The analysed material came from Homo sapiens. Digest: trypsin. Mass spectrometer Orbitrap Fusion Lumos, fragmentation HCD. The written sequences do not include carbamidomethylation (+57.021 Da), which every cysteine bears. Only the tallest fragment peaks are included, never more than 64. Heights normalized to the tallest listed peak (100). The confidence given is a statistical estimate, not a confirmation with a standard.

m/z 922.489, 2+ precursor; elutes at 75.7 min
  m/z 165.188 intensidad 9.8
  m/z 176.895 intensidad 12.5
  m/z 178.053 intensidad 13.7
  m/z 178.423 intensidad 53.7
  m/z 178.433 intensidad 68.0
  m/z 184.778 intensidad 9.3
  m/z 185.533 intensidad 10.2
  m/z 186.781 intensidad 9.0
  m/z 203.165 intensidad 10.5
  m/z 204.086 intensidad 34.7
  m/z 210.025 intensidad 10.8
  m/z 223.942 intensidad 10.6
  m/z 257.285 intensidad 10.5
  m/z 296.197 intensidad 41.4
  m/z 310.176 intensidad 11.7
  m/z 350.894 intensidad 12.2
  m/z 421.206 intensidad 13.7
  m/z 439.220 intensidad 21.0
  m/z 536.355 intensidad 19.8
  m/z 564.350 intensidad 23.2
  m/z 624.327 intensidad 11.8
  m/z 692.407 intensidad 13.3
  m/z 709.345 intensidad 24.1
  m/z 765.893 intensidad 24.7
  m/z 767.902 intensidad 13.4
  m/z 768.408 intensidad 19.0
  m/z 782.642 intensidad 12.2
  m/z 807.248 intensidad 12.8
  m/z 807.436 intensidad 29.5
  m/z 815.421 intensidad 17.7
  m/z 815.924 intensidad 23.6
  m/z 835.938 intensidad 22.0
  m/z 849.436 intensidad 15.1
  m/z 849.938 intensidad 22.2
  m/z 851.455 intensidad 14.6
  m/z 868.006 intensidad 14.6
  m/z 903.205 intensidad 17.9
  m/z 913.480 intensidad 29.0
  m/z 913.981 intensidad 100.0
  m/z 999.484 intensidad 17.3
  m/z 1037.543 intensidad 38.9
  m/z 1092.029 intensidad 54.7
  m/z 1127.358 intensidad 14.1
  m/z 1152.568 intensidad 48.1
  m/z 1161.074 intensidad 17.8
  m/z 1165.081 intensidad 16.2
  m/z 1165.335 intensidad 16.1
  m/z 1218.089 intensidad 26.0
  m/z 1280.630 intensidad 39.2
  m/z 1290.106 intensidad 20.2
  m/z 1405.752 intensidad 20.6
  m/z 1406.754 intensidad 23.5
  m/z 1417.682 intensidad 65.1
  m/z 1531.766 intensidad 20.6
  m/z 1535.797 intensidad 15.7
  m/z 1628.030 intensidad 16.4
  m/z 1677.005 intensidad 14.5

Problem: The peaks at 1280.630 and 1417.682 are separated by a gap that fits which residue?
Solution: Measured gap 137.052 versus residue mass 137.059: a match to histidine (H).

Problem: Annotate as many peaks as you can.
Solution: 310.176 [y2 +YK], 439.220 [y3 +E], 624.327 [y5 +GK], 851.455 [y7 +LN], 1037.543 [y8 +W], 1152.568 [y9 +D], 1280.630 [y10 +Q], 1417.682 [y11 +H], 709.345 [y11++], 765.893 [y12++ +L], 815.421 [y13++ +V], 564.350 [b5], 692.407 [b6 +Q], 807.436 [b7 +D], 1405.752 [b12], 767.902 [b13++ +E], 849.436 [b14++ +Y], 421.206 [y3-H2O], 296.197 [b3-H2O], 536.355 [a5], 913.480 [precursor-H2O++], 913.981 [precursor-NH3++], 768.408 [b13++ isotope], 815.924 [y13++ isotope], 849.938 [b14++ isotope], 1406.754 [b12 isotope]

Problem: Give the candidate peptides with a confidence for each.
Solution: LTVLHQDWLNGKEYK
Match confidence: 99%

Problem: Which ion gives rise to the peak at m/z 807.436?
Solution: m/z 807.436 is identified as b7, representing the first 7 residues (LTVLHQD), charge 1+.

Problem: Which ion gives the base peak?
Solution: You are looking at precursor-NH3++ at m/z 913.981, which corresponds to the whole peptide after loss of ammonia.